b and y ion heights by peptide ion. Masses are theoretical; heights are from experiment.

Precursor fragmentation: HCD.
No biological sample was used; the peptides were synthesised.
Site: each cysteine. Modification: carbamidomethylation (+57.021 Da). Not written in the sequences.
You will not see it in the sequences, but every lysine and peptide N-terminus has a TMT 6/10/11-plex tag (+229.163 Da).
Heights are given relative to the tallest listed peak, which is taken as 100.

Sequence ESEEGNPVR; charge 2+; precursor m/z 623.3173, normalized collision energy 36
175.119 68 y1
359.213 22 b1
371.240 15 y3
446.245 5 b2
542.305 37 y5
575.287 17 b3
671.347 18 y6
704.330 30 b4
761.352 23 b5
800.390 5 y7
875.394 100 b6
887.422 32 y8
972.447 12 b7
1071.516 20 b8

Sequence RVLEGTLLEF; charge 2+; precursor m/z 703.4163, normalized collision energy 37
166.086 21 y1
295.129 3 y2
386.271 5 b1
392.748 5 b5^2+
408.213 1 y3
443.271 50 b6^2+
499.813 100 b7^2+
556.355 57 b8^2+
598.424 2 b3
620.877 52 b9^2+
727.466 11 b4
784.488 4 b5
885.536 43 b6
998.620 61 b7
1111.704 18 b8
1240.746 7 b9

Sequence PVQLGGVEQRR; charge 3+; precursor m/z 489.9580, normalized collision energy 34
175.119 62 y1
230.143 100 y3^2+
294.664 8 y4^2+
327.223 3 b1
331.220 2 y2
344.198 4 y5^2+
372.709 11 y6^2+
401.220 13 y7^2+
426.291 64 b2
457.762 10 y8^2+
459.279 13 y3
521.791 10 y9^2+
554.350 90 b3
588.321 11 y4
647.377 47 b10^2+
667.434 16 b4
724.456 8 b5
744.411 5 y6
781.477 27 b6
801.433 10 y7
880.545 7 b7
914.517 3 y8
1009.588 16 b8

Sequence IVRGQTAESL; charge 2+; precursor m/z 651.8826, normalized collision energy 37
132.102 22 y1
219.134 45 y2
343.254 21 b1
348.177 3 y3
392.256 8 b5^2+
442.323 12 b2
442.779 14 b6^2+
478.298 20 b7^2+
542.819 100 b8^2+
586.335 48 b9^2+
598.424 6 b3
655.445 6 b4
783.504 4 b5
861.442 5 y8
884.552 4 b6
955.589 7 b7
960.511 16 y9
1084.631 11 b8
1171.663 3 b9

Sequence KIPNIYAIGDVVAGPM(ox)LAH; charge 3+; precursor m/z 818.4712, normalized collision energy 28
156.077 48 y1
227.114 18 y2
294.218 2 b1^2+
340.198 5 y3
350.760 12 b2^2+
406.210 1 y8^2+
456.308 13 b4^2+
487.233 2 y4
512.850 33 b5^2+
584.286 9 y5
587.428 3 b1
594.381 49 b6^2+
629.900 100 b7^2+
641.308 27 y6
686.442 69 b8^2+
700.512 10 b2
712.345 23 y7
714.953 23 b9^2+
772.466 74 b10^2+
811.413 17 y8
822.000 75 b11^2+
871.534 58 b12^2+
907.053 45 b13^2+
910.482 8 y9
935.564 25 b14^2+
984.090 1 b15^2+
1024.692 4 b5
1057.608 6 b16^2+
1082.530 20 y11
1114.150 6 b17^2+
1149.668 12 b18^2+
1187.755 3 b6
1195.614 8 y12
1258.792 5 b7
1266.651 5 y13
1371.876 3 b8
1429.714 3 y14
1543.925 1 b10
1742.062 2 b12